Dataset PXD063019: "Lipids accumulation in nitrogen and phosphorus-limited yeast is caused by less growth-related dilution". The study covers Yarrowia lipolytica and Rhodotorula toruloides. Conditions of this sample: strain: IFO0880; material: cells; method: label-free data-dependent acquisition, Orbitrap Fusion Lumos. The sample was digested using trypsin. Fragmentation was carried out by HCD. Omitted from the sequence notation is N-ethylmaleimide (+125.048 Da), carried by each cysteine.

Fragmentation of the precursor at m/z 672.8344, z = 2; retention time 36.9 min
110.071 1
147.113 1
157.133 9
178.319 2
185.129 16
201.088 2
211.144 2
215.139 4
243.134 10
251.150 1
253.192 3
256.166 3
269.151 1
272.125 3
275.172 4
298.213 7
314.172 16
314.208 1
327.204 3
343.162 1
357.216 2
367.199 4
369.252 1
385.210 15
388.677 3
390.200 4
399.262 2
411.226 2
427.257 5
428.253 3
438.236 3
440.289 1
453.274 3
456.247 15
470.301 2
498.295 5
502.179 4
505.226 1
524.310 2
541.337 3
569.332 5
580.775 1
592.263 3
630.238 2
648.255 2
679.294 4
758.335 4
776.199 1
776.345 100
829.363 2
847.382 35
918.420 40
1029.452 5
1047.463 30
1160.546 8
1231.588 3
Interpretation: LAIEAAPSSDDGAK [0.99]
Monoisotopic mass: 1343.6569 Da
Precursor mass error: -2.0 ppm
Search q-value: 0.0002
Protein match: 2-(3-amino-3-carboxypropyl)histidine synthase subunit 1 (FGENESH: predicted gene_2.398, A0A0K3C918)
Location: 284-297
Taxon: Rhodotorula toruloides
Peak assignments:
y1: 147.113
a2: 157.133
b2: 185.129
internal-EA: 201.088
internal-IE-CO: 215.139
internal-IE: 243.134
internal-EAA: 272.125
y3: 275.172
b3: 298.213
internal-AIE: 314.172
internal-APSS: 343.162
internal-AIEA: 385.210
y8^2: 388.677
y4: 390.200
a4: 399.262
b4: 427.257
a5: 470.301
b5: 498.295
internal-PSSDD: 502.179
y5: 505.226
a6: 541.337
b6: 569.332
y12^2: 580.775
y6: 592.263
y7: 679.294
y8-H2O: 758.335
y8: 776.345
y9: 847.382
y10: 918.420
y11-H2O: 1029.452
y11: 1047.463
y12: 1160.546
y13: 1231.588